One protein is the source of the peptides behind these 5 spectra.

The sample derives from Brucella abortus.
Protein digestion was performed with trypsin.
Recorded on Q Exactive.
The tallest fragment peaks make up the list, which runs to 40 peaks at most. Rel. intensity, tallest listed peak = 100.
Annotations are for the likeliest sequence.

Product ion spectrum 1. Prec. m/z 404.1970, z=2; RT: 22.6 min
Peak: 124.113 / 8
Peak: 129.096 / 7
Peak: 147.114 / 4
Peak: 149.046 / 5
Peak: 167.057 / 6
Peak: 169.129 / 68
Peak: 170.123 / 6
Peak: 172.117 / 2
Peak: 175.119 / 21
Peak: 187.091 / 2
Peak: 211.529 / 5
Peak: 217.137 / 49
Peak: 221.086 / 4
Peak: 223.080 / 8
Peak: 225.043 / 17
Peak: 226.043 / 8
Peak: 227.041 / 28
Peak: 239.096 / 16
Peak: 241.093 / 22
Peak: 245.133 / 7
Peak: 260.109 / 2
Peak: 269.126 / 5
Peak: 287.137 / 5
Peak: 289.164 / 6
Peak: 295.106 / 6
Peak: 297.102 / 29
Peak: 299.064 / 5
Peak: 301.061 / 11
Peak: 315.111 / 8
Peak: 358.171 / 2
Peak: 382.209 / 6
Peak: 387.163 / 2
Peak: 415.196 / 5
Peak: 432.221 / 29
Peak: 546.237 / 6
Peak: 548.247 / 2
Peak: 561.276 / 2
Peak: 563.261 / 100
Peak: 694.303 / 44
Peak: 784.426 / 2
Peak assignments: 175.119 [y(1) +R], 432.221 [y(4) +GAE], 563.261 [y(5) +M], 694.303 [y(6) +M], 245.133 [b(2) +IM], 287.137 [y(2)-NH3], 358.171 [y(3)-NH3], 415.196 [y(4)-NH3], 546.237 [y(5)-NH3], 217.137 [a(2)], 260.109 [internal-MGA]
Peptide call: IMMGAER
Confidence: confident, 98%

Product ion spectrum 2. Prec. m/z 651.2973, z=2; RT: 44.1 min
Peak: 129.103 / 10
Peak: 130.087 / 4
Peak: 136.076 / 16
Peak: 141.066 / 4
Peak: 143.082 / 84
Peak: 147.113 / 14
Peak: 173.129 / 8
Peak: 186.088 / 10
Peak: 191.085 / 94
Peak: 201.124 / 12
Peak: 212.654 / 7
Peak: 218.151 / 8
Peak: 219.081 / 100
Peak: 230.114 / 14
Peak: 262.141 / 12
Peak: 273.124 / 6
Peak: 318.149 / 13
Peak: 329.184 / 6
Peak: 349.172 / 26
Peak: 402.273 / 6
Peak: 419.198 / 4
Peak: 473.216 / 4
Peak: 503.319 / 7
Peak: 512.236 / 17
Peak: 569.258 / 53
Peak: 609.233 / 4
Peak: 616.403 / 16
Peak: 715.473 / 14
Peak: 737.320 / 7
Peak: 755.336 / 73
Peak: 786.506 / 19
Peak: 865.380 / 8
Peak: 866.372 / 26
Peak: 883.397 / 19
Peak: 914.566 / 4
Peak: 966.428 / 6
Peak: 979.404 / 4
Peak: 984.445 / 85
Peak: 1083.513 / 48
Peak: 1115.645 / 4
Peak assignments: 147.113 [y(1) +K], 262.141 [y(2) +D], 349.172 [y(3) +S], 512.236 [y(4) +Y], 569.258 [y(5) +G], 755.336 [y(6) +W], 883.397 [y(7) +Q], 984.445 [y(8) +T], 1083.513 [y(9) +V], 219.081 [b(2) +SM], 318.149 [b(3) +V], 419.198 [b(4) +T], 129.103 [y(1)-H2O], 130.087 [y(1)-NH3], 865.380 [y(7)-H2O], 866.372 [y(7)-NH3], 966.428 [y(8)-H2O], 191.085 [a(2)], 173.129 [internal-VT-CO], 201.124 [internal-VT], 230.114 [internal-TQ], 329.184 [internal-VTQ], 473.216 [internal-TQWG], 136.076 [imm. Y]
Peptide call: SMVTQWGYSDK
Confidence: confident, 99%
Probable second peptide in the scan: ANSNQAVLTALAK/2 at m/z 650.87, with 186.088 [b(2)], 218.151 [y(2)], 402.273 [y(4)], 503.319 [y(5)], 616.403 [y(6)], 715.473 [y(7)], 786.506 [y(8)], 914.566 [y(9)], 1115.645 [y(11)]

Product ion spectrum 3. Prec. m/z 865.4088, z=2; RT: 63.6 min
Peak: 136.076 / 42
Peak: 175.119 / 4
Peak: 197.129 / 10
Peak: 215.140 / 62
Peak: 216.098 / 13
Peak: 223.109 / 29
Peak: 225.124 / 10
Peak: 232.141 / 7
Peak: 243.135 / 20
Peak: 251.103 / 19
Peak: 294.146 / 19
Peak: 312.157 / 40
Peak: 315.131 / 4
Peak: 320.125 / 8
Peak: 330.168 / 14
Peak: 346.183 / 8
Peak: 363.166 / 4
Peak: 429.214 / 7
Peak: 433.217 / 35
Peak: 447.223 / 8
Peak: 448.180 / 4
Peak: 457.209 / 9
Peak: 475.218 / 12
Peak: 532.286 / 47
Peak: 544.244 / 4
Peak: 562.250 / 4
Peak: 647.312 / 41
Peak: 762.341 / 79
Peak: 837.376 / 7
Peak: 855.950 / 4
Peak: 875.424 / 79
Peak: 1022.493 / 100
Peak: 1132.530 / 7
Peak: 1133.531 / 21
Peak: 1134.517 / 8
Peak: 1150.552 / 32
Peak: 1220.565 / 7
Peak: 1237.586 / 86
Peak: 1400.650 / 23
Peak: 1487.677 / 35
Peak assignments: 175.119 [y(1) +R], 232.141 [y(2) +G], 346.183 [y(3) +N], 433.217 [y(4) +S], 532.286 [y(5) +V], 647.312 [y(6) +D], 762.341 [y(7) +D], 875.424 [y(8) +I], 1022.493 [y(9) +F], 1150.552 [y(10) +Q], 1237.586 [y(11) +S], 1400.650 [y(12) +Y], 1487.677 [y(13) +S], 243.135 [b(2) +EI], 330.168 [b(3) +S], 429.214 [y(8)-H2O++], 1133.531 [y(10)-NH3], 1220.565 [y(11)-NH3], 225.124 [b(2)-H2O], 312.157 [b(3)-H2O], 475.218 [b(4)-H2O], 562.250 [b(5)-H2O], 837.376 [b(7)-H2O], 215.140 [a(2)], 216.098 [internal-SQ], 223.109 [internal-SY-CO], 251.103 [internal-SY], 363.166 [internal-SQF], 136.076 [imm. Y]
Peptide call: EISYSQFIDDVSNGR
Confidence: confident, 99%

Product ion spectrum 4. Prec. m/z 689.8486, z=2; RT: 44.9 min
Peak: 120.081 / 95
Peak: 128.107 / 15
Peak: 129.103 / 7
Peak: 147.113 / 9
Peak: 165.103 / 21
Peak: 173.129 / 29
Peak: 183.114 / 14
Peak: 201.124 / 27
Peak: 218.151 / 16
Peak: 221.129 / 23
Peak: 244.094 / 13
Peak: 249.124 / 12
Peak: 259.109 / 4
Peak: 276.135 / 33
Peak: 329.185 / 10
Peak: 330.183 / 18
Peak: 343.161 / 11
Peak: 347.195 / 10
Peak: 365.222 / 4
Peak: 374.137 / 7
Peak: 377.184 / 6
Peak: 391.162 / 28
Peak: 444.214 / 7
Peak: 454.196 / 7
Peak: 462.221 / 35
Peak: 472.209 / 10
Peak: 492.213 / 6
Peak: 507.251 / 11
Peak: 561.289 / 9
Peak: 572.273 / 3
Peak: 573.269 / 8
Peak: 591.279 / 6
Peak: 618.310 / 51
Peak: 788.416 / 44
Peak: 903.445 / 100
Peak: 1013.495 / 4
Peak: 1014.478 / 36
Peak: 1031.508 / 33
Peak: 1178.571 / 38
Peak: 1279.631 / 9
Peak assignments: 147.113 [y(1) +K], 218.151 [y(2) +A], 347.195 [y(3) +E], 462.221 [y(4) +D], 561.289 [y(5) +V], 618.310 [y(6) +G], 788.416 [y(8) +VA], 903.445 [y(9) +D], 1031.508 [y(10) +Q], 1178.571 [y(11) +F], 1279.631 [y(12) +T], 201.124 [b(2) +VT], 591.279 [b(5) +FQD], 129.103 [y(1)-H2O], 329.185 [y(3)-H2O], 444.214 [y(4)-H2O], 1013.495 [y(10)-H2O], 507.251 [y(10)-H2O++], 183.114 [b(2)-H2O], 330.183 [b(3)-H2O], 573.269 [b(5)-H2O], 173.129 [a(2)], 221.129 [internal-TF-CO], 244.094 [internal-QD], 249.124 [internal-TF], 276.135 [internal-FQ], 343.161 [internal-QDV], 377.184 [internal-TFQ], 391.162 [internal-FQD], 492.213 [internal-TFQD], 120.081 [imm. F]
Peptide call: VTFQDVAGVDEAK
Confidence: confident, 99%

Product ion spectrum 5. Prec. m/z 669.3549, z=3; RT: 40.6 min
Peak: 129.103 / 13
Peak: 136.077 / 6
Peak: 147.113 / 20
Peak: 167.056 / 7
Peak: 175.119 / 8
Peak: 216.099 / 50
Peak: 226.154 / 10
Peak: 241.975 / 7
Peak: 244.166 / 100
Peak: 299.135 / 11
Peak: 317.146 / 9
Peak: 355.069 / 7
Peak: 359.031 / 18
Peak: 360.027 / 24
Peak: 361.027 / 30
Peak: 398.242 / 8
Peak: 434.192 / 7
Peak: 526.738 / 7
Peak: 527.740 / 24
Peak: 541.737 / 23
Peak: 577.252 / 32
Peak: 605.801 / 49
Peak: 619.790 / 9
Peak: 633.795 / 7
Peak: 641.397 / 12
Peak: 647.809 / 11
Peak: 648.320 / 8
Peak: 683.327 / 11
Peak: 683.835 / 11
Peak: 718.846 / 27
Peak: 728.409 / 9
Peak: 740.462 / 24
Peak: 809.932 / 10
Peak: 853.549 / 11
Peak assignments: 147.113 [y(1) +K], 244.166 [y(2) +P], 641.397 [y(6)], 740.462 [y(7) +V], 853.549 [y(8) +I], 728.409 [y(14)++], 809.932 [y(15)++ +Y], 216.099 [b(2) +TN], 317.146 [b(3) +T], 541.737 [b(10)++], 577.252 [b(11)++ +A], 633.795 [b(12)++ +I], 683.327 [b(13)++ +V], 718.846 [b(14)++ +A], 129.103 [y(1)-H2O], 226.154 [y(2)-H2O], 299.135 [b(3)-H2O], 398.242 [internal-VALN], 136.077 [imm. Y]
Peptide call: TNTAYHEAGHAIVALNVPK
Confidence: confident, 99%

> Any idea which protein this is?
ATP-dependent zinc metalloprotease FtsH (ftsH, Q57BI9).

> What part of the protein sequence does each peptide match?
EISYSQFIDDVSNGR (36-50), VTFQDVAGVDEAK (154-166), IMMGAER (397-403), TNTAYHEAGHAIVALNVPK (413-431), SMVTQWGYSDK (506-516).

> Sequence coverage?
65 of its 644 residues (10%).